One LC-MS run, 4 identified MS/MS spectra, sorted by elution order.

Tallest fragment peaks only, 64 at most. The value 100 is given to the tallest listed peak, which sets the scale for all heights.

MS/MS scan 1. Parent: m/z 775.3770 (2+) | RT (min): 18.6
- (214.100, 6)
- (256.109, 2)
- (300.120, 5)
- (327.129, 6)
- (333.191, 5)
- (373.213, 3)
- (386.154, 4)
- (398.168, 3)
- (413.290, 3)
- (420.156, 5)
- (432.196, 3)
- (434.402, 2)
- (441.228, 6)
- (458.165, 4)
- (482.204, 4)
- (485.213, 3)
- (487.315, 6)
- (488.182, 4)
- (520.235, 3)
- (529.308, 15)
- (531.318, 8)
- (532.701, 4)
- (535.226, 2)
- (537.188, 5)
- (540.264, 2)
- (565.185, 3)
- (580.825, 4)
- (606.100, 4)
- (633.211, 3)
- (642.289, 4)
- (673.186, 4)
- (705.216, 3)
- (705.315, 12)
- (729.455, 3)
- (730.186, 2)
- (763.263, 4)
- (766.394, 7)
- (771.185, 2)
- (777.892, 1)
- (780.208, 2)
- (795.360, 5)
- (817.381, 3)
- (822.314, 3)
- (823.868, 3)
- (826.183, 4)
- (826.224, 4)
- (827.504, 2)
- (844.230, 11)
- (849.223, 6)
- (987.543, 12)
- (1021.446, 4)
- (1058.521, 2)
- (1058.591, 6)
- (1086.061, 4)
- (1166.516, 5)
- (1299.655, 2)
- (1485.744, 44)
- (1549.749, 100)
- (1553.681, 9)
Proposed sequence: DAGM[Oxidation]TAC[Carbamidomethyl]VAKPVSAR (probable, 90%)
PTMs: oxidation on M4 and carbamidomethylation on C7; Chemical formula: C62H108N20O22S2; Measured neutral mass: 1548.739 Da
Annotated peaks: 1549.75 = precursor+, 529.31 = y5+, 987.54 = y9+, 1058.59 = y10+, 327.13 = b4-CH4SO+, 333.19 = y3+, 1021.45 = b10+, 822.31 = b8+, 827.50 = y8+

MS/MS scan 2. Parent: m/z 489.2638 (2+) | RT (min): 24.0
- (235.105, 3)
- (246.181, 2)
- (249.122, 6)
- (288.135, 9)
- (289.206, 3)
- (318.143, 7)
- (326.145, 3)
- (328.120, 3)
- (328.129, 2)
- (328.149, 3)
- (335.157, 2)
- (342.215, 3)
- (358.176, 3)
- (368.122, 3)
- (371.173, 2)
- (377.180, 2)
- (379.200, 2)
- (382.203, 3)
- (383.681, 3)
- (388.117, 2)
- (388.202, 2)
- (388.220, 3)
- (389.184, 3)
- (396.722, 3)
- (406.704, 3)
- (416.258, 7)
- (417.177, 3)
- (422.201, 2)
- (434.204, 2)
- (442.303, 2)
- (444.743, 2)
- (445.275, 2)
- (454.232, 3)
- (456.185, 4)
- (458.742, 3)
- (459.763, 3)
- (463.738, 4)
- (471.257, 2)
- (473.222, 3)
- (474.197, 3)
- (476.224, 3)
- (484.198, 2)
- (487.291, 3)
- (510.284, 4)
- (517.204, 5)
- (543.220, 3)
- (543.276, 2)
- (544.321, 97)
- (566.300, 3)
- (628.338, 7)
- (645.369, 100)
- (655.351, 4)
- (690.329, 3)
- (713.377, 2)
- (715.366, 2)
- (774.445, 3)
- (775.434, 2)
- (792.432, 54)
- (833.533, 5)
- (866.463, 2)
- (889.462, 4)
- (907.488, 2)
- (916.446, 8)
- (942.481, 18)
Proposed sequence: ANFTGAQLR (confident, 99%)
PTMs: none; Chemical formula: C42H68N14O13; Measured neutral mass: 976.513 Da
Annotated peaks: 645.37 = y6+, 544.32 = y5+, 792.43 = y7+, 628.34 = y6-NH3+, 416.26 = y3+, 249.12 = internal-FT, 889.46 = y8-NH3+, 417.18 = b4-NH3+, 690.33 = b7+, 487.29 = y4+, 396.72 = y7++, 358.18 = internal-TGAQ, 473.22 = b5-H2O+, 474.20 = b5-NH3+, 388.20 = y7-NH3++, 377.18 = internal-FTGA, 434.20 = b4+, 444.74 = y8-H2O++

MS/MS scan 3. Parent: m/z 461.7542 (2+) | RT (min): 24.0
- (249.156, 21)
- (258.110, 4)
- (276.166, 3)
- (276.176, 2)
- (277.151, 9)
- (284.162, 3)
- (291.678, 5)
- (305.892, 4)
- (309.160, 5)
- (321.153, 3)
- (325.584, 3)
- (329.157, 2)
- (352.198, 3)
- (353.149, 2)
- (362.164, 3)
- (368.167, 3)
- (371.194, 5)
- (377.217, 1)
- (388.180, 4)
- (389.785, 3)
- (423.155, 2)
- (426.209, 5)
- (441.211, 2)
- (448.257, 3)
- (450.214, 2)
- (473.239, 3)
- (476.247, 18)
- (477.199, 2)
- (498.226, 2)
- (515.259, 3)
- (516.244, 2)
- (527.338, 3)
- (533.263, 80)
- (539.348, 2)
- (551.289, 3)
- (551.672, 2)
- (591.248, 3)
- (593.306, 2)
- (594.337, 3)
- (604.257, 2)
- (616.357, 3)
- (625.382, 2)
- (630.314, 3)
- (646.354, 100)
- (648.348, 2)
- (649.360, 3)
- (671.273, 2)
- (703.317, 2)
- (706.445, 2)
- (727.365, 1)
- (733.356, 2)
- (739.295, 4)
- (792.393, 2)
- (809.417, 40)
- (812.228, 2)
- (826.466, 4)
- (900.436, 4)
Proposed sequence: IYIGAETR (confident, 99%)
PTMs: none; Chemical formula: C41H67N11O13; Measured neutral mass: 921.494 Da
Annotated peaks: 646.35 = y6+, 533.26 = y5+, 809.42 = y7+, 249.16 = a2+, 476.25 = y4+, 277.15 = b2+, 371.19 = internal-IGAE, 258.11 = internal-GAE, 388.18 = y3-NH3+, 276.17 = y2+, 515.26 = y5-H2O+, 792.39 = y7-NH3+, 516.24 = y5-NH3+

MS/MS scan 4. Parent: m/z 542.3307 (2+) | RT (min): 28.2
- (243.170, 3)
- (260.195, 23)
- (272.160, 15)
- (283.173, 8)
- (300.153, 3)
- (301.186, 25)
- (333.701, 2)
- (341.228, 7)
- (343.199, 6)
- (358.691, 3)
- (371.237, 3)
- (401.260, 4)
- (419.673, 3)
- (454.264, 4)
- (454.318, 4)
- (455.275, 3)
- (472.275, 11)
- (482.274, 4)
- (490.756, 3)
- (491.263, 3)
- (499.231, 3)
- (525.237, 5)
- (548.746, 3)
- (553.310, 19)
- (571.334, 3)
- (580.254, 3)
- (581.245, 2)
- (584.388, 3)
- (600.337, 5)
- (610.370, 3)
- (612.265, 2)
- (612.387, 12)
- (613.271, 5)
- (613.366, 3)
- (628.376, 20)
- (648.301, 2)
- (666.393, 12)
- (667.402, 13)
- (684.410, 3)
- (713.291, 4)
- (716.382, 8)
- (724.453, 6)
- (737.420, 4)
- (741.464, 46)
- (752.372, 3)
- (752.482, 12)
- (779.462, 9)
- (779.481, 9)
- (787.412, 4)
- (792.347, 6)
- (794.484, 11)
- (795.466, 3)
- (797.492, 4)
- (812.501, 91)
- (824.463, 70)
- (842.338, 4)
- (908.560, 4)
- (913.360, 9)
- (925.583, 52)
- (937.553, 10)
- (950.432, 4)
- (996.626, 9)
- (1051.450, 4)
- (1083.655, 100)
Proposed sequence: SAIALRPDLK (confident, 99%)
PTMs: none; Chemical formula: C48H86N14O14; Measured neutral mass: 1082.647 Da
Annotated peaks: 1083.66 = precursor+, 812.50 = y7+, 824.46 = b8+, 925.58 = y8+, 741.46 = y6+, 260.20 = y2+, 628.38 = y5+, 272.16 = b3+, 612.39 = b6+, 794.48 = y7-H2O+, 472.28 = y4+, 937.55 = b9+, 996.63 = y9+, 341.23 = internal-ALR, 343.20 = b4+, 482.27 = internal-LRPD, 908.56 = y8-NH3+, 454.26 = y4-H2O+, 454.32 = internal-IALR, 795.47 = y7-NH3+, 243.17 = y2-NH3+, 610.37 = y5-H2O+, 584.39 = a6+, 371.24 = y6++

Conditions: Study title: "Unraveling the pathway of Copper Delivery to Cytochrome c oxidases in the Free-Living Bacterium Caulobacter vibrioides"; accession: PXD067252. Material from Caulobacter vibrioides NA1000 was analysed. Recorded for this sample: strain: NA1000; material: whole cells. Digestion of the proteins employed trypsin. The instrument was timsTOF Pro.